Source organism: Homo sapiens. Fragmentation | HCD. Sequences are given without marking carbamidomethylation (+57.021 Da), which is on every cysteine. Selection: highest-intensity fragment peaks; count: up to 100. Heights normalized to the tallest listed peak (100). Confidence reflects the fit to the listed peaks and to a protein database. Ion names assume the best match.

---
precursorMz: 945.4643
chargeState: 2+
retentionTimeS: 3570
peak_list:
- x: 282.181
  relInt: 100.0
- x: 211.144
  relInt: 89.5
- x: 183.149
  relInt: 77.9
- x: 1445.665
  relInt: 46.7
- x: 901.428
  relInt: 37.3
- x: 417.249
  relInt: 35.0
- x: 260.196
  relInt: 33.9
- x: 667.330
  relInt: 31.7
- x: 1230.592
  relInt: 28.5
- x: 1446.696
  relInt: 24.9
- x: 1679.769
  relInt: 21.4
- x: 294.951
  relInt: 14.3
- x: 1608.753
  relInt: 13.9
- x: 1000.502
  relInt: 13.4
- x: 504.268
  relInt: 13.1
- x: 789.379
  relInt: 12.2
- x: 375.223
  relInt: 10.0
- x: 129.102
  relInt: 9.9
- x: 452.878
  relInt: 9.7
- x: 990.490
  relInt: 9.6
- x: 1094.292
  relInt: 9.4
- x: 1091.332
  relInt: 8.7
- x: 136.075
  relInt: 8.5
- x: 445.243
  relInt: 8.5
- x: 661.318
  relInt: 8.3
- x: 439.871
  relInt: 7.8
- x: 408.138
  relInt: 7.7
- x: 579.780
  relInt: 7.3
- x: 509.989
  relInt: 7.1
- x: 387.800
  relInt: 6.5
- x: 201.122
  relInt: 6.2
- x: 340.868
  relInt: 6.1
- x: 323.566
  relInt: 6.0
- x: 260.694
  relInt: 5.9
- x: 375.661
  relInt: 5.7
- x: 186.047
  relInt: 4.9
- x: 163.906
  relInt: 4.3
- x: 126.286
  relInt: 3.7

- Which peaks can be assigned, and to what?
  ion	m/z
y(2) +LK	260.196
y(3) +D	375.223
y(4) +E	504.268
y(5) +Y	667.330
y(7) +SF	901.428
y(8) +V	1000.502
y(10) +ET	1230.592
y(12) +SQ	1445.665
y(13) +Y	1608.753
y(14) +A	1679.769
b(2) +PL	211.144
b(3) +A	282.181
b(4) +Y	445.243
b(7) +SQE	789.379
y(1)-18	129.102
a(2)	183.149
a(4)	417.249
internal TV	201.122
internal YED	408.138
imm(Y)	136.075

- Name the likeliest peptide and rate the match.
  1. PLAYSQETVSFYEDLK	99%

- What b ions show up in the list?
  b2, b3, b4 and b7.

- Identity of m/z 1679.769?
  m/z 1679.769 is y(14): the last 14 residues (AYSQETVSFYEDLK), charge 1+.

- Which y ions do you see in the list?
  y2, y3, y4, y5, y7, y8, y10, y12, y13 and y14.

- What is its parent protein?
  Multiple inositol polyphosphate phosphatase 1 (MINPP1, Q9UNW1), residues 444 to 459.